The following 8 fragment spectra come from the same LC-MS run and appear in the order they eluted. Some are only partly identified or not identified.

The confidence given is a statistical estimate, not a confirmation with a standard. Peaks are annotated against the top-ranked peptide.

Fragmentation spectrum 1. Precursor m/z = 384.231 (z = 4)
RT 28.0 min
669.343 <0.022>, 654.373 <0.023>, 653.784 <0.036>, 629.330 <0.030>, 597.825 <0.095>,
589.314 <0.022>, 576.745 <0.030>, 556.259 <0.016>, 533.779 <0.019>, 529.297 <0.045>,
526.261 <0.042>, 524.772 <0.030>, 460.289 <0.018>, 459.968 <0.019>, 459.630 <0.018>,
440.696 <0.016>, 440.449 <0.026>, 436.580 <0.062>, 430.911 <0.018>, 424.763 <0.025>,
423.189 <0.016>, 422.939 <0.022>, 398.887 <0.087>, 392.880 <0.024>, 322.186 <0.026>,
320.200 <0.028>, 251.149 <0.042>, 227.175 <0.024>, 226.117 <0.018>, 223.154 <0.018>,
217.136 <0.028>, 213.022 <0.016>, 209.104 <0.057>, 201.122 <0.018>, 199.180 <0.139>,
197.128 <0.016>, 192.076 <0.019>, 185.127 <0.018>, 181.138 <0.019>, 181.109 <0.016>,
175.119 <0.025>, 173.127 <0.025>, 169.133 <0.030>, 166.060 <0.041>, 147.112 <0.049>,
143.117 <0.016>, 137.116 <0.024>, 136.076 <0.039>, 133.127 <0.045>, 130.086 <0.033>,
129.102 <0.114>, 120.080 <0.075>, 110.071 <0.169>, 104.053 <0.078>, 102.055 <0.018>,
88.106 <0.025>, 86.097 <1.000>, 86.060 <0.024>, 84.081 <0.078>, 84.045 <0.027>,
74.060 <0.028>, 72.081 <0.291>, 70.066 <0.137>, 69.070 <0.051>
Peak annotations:
- y1, 147.112
- y1^2+, 74.060
- y5^2+, 320.200
- y8^2+, 529.297
- y9^2+, 597.825
- y9^3+, 398.887
- y10^2+, 654.373
- y10^3+, 436.580
- b2, 227.175
- y1-18, 129.102
- y1-17, 130.086
- y9-17^2+, 589.314
- a2, 199.180
- IH-28 internal, 223.154
- IH internal, 251.149
- HFRD internal, 556.259
- K-17 immonium, 84.081
- L/I immonium, 86.097
- H immonium, 110.071
- F immonium, 120.080
Assignment: LIIHFRDIHNKK (90%)

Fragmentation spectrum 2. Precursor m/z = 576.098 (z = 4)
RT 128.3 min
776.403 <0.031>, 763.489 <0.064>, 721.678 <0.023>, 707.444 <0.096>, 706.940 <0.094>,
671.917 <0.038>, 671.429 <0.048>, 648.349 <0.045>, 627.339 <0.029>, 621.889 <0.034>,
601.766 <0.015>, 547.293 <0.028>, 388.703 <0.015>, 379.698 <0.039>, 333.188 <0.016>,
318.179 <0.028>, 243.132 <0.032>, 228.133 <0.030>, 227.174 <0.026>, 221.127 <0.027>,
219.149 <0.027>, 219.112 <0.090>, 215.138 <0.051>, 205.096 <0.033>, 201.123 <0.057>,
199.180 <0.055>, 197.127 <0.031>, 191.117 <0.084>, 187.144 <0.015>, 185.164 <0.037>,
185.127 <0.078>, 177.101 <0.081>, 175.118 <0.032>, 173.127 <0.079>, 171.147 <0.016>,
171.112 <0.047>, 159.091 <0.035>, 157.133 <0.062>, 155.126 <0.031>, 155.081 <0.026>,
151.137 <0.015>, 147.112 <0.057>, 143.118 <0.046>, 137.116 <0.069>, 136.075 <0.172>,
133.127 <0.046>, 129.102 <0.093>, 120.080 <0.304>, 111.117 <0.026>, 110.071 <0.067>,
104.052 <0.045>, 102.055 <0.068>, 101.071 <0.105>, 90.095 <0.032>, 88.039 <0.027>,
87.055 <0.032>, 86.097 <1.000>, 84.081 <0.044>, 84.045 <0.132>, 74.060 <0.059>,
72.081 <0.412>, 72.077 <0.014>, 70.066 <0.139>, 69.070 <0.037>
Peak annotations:
- y1, 147.112
- y1^2+, 74.060
- y11^2+, 621.889
- y12^2+, 671.429
- y13^2+, 706.940
- y14^2+, 763.489
- b2, 219.112
- b5, 547.293
- b6, 648.349
- b7, 776.403
- b7^2+, 388.703
- y1-18, 129.102
- y4-17^2+, 215.138
- b7-18^2+, 379.698
- a2, 191.117
- AV-28 internal, 143.118
- LA-28 internal, 157.133
- AV internal, 171.112
- VT-28 internal, 173.127
- LA internal, 185.127
- VT internal, 201.123
- EI internal, 243.132
- V immonium, 72.081
- E-18 immonium, 84.045
- K-17 immonium, 84.081
- L/I immonium, 86.097
- N immonium, 87.055
- Q immonium, 101.071
- E immonium, 102.055
- F immonium, 120.080
- y13^2+ 13C, 707.444
Assignment: AFRTATQLAVNKIKEIAVTVK (90%)

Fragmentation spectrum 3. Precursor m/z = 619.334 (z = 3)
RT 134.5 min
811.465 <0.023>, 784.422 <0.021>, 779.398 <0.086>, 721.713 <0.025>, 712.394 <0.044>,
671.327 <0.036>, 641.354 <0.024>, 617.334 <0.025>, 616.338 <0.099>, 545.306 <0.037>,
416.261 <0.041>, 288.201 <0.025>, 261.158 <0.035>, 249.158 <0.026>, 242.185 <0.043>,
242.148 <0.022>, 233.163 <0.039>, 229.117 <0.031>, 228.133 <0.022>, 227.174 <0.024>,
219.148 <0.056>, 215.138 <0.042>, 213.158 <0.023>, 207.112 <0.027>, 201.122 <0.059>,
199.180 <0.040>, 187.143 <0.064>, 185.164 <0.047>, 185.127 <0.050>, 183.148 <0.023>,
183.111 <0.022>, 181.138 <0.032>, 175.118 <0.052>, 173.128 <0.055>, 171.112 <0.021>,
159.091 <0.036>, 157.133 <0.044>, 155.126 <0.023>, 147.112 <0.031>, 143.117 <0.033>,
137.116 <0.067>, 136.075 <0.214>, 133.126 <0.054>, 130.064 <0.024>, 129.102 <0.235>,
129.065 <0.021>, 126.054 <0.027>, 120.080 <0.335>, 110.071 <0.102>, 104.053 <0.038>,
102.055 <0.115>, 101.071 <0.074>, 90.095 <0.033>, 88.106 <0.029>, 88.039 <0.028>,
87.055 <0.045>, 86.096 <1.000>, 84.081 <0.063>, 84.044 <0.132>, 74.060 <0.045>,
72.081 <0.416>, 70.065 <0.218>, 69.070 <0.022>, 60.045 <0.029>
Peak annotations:
- y1, 175.118
- y2, 288.201
- y3, 416.261
- y4, 545.306
- y5, 616.338
- y6, 779.398
- b2, 242.185
- E-18 immonium, 84.044
- K-17 immonium, 84.081
- L/I immonium, 86.096
- N immonium, 87.055
- Q immonium, 101.071
- E immonium, 102.055
- F immonium, 120.080
- Y immonium, 136.075
Assignment: LKIGFFNQQYAEQLR with an M+1 precursor (90%)

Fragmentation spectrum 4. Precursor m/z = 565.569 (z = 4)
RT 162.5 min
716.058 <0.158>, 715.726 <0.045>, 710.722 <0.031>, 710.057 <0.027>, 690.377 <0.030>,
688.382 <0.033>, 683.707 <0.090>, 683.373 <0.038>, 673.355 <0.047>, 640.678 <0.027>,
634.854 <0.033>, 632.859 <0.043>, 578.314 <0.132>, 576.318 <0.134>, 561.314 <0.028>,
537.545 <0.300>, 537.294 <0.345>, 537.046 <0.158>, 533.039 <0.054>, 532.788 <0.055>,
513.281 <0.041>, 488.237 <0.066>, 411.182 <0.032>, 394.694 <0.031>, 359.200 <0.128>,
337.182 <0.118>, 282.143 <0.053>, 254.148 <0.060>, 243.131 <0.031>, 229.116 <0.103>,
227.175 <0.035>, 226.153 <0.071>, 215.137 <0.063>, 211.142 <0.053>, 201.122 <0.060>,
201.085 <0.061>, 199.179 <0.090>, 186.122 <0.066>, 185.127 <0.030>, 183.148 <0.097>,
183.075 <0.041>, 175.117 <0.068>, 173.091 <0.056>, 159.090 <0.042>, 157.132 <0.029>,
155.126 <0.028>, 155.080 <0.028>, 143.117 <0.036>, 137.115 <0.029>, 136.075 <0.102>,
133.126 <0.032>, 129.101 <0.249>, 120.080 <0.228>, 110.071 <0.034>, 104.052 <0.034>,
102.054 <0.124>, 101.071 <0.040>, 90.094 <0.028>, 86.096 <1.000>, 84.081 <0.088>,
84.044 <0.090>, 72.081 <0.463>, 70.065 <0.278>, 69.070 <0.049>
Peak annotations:
- y1, 175.117
- y3, 359.200
- y4, 488.237
- y6, 673.355
- y6^2+, 337.182
- y7^2+, 394.694
- y17^3+, 683.707
- y18^3+, 716.058
- y18^4+, 537.294
- b2, 211.142
- a2, 183.148
- GK internal, 186.122
- PK internal, 226.153
- P immonium, 70.065
- V immonium, 72.081
- E-18 immonium, 84.044
- K-17 immonium, 84.081
- L/I immonium, 86.096
- Q immonium, 101.071
- E immonium, 102.054
- F immonium, 120.080
- y18^4+ 13C, 537.545
Assignment: IPKIQQLVKEFFN[+0.9840]GKEPSR (85%)

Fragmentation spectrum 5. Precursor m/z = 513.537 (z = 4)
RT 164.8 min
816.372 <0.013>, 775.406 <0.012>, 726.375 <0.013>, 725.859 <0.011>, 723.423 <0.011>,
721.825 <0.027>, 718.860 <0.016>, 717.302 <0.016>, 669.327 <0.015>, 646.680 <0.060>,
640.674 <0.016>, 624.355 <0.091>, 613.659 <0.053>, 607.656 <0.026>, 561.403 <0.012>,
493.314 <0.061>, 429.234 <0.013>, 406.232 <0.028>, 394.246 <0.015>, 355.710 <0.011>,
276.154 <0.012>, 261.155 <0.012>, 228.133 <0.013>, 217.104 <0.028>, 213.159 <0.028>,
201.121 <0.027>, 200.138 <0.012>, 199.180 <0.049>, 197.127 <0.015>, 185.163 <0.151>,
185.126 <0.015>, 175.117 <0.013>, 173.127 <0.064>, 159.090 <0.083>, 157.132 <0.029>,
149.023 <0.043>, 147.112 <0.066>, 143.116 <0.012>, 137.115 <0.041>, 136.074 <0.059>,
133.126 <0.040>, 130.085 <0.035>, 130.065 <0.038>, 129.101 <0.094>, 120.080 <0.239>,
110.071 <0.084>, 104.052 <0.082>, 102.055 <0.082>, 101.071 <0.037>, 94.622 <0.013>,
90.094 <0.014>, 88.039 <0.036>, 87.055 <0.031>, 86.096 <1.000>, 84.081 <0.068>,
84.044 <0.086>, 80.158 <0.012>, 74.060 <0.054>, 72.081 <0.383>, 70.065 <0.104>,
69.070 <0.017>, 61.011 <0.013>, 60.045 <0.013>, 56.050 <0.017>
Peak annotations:
- y1, 147.112
- y1^2+, 74.060
- y2, 276.154
- y6^2+, 355.710
- y7^2+, 406.232
- y15^3+, 613.659
- y16^3+, 646.680
- b2, 213.159
- b13^2+, 775.406
- y1-18, 129.101
- y1-17, 130.085
- y2-17^2+, 130.065
- a2, 185.163
- AL-28 internal, 157.132
- AL internal, 185.126
- S immonium, 60.045
- V immonium, 72.081
- E-18 immonium, 84.044
- K-17 immonium, 84.081
- L/I immonium, 86.096
- N immonium, 87.055
- E immonium, 102.055
- H immonium, 110.071
- W immonium, 159.090
Assignment: LVNRIESWLETHALLEK (90%)

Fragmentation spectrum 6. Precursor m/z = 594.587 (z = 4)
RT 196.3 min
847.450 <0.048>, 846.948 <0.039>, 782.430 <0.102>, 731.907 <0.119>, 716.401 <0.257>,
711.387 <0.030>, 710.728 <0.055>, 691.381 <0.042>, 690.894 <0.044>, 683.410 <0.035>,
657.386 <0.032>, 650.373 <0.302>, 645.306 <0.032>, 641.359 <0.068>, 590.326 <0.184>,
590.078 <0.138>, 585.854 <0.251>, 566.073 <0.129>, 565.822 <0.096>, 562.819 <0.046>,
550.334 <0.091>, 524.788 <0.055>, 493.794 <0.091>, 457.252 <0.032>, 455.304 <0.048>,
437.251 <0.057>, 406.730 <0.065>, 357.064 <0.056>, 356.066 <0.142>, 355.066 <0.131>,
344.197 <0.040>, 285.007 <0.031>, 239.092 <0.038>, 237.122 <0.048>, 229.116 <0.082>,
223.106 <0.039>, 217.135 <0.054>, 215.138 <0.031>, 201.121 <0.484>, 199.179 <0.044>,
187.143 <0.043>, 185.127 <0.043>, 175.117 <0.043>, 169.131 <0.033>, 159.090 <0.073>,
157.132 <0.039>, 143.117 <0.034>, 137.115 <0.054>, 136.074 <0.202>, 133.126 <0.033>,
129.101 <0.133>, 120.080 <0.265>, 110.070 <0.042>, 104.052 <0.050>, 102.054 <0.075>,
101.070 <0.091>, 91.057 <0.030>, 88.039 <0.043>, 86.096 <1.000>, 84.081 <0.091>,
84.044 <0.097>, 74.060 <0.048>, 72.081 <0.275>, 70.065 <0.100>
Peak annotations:
- y1, 175.117
- y7^2+, 437.251
- y8^2+, 493.794
- y9^2+, 550.334
- y10^2+, 585.854
- y11^2+, 650.373
- y12^2+, 731.907
- y13^2+, 782.430
- y14^2+, 846.948
- y18^3+, 716.401
- y19^4+, 565.822
- b2, 229.116
- b6, 683.410
- b7^2+, 406.730
- b8^2+, 457.252
- a1, 88.039
- a2, 201.121
- prec-18^4+, 590.078
- prec-17^4+, 590.326
- AL-28 internal, 157.132
- AL internal, 185.127
- GRLK internal, 455.304
- P immonium, 70.065
- T immonium, 74.060
- E-18 immonium, 84.044
- K-17 immonium, 84.081
- L/I immonium, 86.096
- E immonium, 102.054
- F immonium, 120.080
- Y immonium, 136.074
- y19^4+ 13C, 566.073
- y14^2+ 13C, 847.450
Assignment: DIGRLKETYEALLARFPNLR (99%)

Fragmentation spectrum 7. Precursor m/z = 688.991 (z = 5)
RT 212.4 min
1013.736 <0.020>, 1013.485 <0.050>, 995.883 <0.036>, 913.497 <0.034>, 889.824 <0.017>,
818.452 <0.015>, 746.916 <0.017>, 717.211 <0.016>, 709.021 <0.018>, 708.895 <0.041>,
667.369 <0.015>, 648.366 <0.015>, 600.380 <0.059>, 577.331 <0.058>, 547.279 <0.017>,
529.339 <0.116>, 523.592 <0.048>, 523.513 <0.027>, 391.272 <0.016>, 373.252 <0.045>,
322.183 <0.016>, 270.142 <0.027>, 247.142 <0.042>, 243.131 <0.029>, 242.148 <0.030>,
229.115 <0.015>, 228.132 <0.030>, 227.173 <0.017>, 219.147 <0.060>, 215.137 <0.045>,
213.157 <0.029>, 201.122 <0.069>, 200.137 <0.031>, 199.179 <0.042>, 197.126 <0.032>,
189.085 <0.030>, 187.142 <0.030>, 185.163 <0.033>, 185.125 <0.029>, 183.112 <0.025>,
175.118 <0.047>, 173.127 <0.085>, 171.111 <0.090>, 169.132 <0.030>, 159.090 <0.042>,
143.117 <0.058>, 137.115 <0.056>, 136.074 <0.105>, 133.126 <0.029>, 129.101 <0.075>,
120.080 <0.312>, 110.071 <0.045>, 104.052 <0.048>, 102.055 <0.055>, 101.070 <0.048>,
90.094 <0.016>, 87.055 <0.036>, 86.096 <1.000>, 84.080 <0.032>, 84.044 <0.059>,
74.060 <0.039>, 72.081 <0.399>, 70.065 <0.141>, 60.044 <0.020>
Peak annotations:
- y1, 175.118
- y3, 373.252
- y5, 529.339
- y6, 600.380
- y8, 818.452
- b2, 171.111
- y13-18^2+, 708.895
- a2, 143.117
- TV-28 internal, 173.127
- TV-18 internal, 183.112
- ST internal, 189.085
- NL-28 internal, 200.137
- TV internal, 201.122
- VF-28 internal, 219.147
- NL internal, 228.132
- LD internal, 229.115
- VF internal, 247.142
- S immonium, 60.044
- V immonium, 72.081
- T immonium, 74.060
- E-18 immonium, 84.044
- K-17 immonium, 84.080
- L/I immonium, 86.096
- N immonium, 87.055
- E immonium, 102.055
- M immonium, 104.052
- F immonium, 120.080
- Y immonium, 136.074
- W immonium, 159.090
Assignment: LGSTVFVANLDYKVGWKKLKEVFSMAGVVVR (60%)

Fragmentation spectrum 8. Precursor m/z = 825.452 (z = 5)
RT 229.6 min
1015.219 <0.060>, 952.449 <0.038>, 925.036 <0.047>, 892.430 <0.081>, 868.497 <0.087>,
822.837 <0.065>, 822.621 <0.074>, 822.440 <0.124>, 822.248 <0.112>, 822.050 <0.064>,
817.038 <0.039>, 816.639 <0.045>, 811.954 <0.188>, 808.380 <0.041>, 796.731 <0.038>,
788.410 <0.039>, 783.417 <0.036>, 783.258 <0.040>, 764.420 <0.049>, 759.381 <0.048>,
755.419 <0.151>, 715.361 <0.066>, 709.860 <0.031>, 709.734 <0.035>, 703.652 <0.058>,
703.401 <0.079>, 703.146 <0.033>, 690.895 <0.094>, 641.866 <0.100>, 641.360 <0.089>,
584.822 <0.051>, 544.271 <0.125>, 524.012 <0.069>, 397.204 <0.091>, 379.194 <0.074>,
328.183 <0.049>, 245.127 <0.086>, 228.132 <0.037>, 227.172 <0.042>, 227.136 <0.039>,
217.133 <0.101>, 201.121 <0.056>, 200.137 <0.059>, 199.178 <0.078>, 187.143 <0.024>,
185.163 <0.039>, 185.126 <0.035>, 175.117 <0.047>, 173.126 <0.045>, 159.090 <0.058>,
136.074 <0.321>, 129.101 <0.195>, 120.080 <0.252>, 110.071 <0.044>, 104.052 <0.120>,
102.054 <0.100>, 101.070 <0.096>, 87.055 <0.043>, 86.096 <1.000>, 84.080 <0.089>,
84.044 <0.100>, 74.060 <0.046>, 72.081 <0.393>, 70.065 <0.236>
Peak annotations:
- y1, 175.117
- y10^2+, 584.822
- y11^2+, 641.360
- y12^2+, 690.895
- y13^2+, 755.419
- y14^2+, 811.954
- y15^2+, 868.497
- y16^2+, 925.036
- b2, 200.137
- b19^3+, 715.361
- b21^3+, 796.731
- b3-18^2+, 120.080
- IS-28 internal, 173.126
- LL-28 internal, 199.178
- IS internal, 201.121
- LM-28 internal, 217.133
- LL internal, 227.172
- NI internal, 228.132
- LM internal, 245.127
- P immonium, 70.065
- V immonium, 72.081
- T immonium, 74.060
- E-18 immonium, 84.044
- K-17 immonium, 84.080
- L/I immonium, 86.096
- N immonium, 87.055
- Q immonium, 101.070
- E immonium, 102.054
- M immonium, 104.052
- y11^2+ 13C, 641.866
Assignment: KAGTQIENIDEDFRDGLKLMLLLEVISGERLPKPER (90%)

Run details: Taxonomy: Homo sapiens. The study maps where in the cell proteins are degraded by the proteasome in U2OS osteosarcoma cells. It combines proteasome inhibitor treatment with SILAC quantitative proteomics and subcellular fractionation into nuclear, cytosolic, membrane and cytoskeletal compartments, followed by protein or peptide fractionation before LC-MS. Sample details: strain: U2OS; material: cells; method: SILAC labelling, Q Exactive. Protease: trypsin. Precursor fragmentation: HCD.